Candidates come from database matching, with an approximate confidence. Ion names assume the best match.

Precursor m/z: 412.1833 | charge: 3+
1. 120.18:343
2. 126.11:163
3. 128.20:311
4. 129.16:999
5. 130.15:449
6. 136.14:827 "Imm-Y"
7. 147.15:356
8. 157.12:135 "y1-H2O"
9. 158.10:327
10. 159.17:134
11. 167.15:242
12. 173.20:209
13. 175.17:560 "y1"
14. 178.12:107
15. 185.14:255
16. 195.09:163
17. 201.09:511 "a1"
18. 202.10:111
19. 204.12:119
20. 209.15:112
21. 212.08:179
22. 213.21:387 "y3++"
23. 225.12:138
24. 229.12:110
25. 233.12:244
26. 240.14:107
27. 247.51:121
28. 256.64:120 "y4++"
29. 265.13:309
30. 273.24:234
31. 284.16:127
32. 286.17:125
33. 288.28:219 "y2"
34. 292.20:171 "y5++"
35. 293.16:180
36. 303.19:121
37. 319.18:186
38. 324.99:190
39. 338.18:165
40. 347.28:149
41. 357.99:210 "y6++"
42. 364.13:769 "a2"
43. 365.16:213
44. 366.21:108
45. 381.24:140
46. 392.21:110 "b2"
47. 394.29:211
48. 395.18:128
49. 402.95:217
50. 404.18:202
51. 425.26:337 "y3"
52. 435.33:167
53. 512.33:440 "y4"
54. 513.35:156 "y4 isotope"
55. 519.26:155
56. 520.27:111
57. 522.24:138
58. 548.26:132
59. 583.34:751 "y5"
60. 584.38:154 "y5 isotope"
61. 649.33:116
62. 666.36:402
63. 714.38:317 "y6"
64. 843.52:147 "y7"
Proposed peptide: C[Nethylmaleimide]YEMASHLR (99%)
PTMs: N-ethylmaleimide on C1
Molecular formula: C52H79N15O16S2
Precursor error: +0.8 ppm
Matched intensity: 40%
Backbone bonds with an ion: 7 of 8
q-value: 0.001
Measured neutral mass: 1233.528 Da
Order not fixed by the main ion series: C1-Y2

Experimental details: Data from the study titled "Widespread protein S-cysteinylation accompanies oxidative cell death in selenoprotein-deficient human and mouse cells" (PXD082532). Species listed for the study: Homo sapiens and Mus musculus. Sample conditions: extract: in-gel tryptic digest. The proteins were cleaved with trypsin. Acquired on Orbitrap Fusion Lumos with HCD. Fragment m/z values are accurate only to about 0.5.